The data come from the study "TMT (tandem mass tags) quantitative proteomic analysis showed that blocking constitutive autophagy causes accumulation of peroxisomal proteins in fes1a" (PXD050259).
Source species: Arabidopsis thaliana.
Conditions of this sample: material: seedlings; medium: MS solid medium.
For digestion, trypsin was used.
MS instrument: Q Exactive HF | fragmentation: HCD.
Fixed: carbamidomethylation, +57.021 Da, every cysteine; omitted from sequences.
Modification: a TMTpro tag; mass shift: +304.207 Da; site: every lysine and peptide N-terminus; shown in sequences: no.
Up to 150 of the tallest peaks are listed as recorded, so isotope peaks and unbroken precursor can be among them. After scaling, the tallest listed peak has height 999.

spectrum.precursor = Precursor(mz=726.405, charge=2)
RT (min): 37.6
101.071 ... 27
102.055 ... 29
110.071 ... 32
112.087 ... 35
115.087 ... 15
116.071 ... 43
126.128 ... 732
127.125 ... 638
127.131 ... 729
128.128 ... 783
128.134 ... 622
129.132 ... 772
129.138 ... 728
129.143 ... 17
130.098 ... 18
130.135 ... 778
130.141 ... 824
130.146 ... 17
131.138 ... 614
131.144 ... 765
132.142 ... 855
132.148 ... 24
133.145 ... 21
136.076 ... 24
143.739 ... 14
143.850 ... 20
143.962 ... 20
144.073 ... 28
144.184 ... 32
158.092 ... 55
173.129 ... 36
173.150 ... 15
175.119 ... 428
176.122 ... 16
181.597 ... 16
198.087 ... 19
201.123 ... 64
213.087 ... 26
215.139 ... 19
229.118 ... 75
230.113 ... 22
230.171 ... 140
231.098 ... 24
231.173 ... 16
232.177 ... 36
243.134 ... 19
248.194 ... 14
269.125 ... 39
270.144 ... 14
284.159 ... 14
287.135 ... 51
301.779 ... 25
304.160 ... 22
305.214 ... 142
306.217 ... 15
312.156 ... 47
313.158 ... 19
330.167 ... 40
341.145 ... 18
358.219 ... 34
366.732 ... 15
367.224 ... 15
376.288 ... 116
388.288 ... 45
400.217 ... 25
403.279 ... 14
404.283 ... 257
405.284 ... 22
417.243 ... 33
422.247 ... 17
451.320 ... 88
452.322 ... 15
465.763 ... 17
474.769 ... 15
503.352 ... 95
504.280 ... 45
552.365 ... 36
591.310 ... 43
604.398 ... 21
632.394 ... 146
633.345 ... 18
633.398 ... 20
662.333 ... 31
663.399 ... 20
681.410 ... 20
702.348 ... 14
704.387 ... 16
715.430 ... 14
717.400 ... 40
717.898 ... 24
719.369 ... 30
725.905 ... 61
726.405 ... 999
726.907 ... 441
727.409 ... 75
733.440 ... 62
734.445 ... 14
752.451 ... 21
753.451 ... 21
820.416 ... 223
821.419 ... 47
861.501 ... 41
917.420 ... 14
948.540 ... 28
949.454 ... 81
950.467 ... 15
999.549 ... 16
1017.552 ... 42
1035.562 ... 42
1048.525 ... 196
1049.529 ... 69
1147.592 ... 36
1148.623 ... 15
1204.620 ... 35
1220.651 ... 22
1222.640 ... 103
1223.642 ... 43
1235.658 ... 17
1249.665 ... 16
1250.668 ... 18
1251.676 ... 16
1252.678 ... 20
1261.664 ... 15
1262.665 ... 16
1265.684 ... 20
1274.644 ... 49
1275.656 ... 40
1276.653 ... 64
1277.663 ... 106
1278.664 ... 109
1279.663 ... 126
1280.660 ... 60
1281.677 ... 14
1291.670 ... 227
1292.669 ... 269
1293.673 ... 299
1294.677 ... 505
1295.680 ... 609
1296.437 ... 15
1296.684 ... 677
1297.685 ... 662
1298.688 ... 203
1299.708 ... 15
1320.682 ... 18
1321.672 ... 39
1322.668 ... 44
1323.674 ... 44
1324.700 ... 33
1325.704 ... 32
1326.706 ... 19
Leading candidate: VVETQSSLER
Est. probability: 99%
Modified residues: only the fixed ones
Formula: C55[13C]7H107N15[15N]2O22
Backbone bonds with an ion: 9 of 9
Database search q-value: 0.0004
Neutral mass: 1450.795 Da
Residues the ladder does not order: none
Annotated peaks: 101.07 is immonium Q | 102.06 is immonium E | 112.09 is immonium R-NH3 | 126.13 is tag reporter | 127.13 is tag reporter | 127.13 is tag reporter | 128.13 is tag reporter | 128.13 is tag reporter | 129.13 is tag reporter | 129.14 is tag reporter | 129.14 is tag reporter | 130.14 is tag reporter | 130.14 is tag reporter | 130.15 is tag reporter | 131.14 is tag reporter | 131.14 is tag reporter | 132.14 is tag reporter | 132.15 is tag reporter | 133.15 is tag reporter | 158.09 is y1-NH3 | 175.12 is y1 | 176.12 is y1 isotope | 287.14 is y2-NH3 | 304.16 is y2 | 305.21 is whole tag | 306.22 is whole tag isotope | 312.16 is internal VET-H2O | 313.16 is internal VET-H2O isotope | 330.17 is internal VET | 376.29 is a1 | 400.22 is y3-NH3 | 404.28 is b1 | 405.28 is b1 isotope | 417.24 is y3 | 503.35 is b2 | 504.28 is y4 | 591.31 is y5 | 604.40 is a3 | 632.39 is b3 | 633.40 is b3 isotope | 702.35 is y6-NH3 | 715.43 is b4-H2O | 717.40 is precursor-H2O++ | 717.90 is precursor-H2O++ isotope | 719.37 is y6 | 726.41 is precursor++ | 726.91 is precursor++ isotope | 727.41 is precursor++ 2nd isotope | 733.44 is b4 | 734.45 is b4 isotope | 820.42 is y7 | 821.42 is y7 isotope | 861.50 is b5 | 948.54 is b6 | 949.45 is y8 | 1017.55 is b7-H2O | 1035.56 is b7 | 1048.53 is y9 | 1049.53 is y9 isotope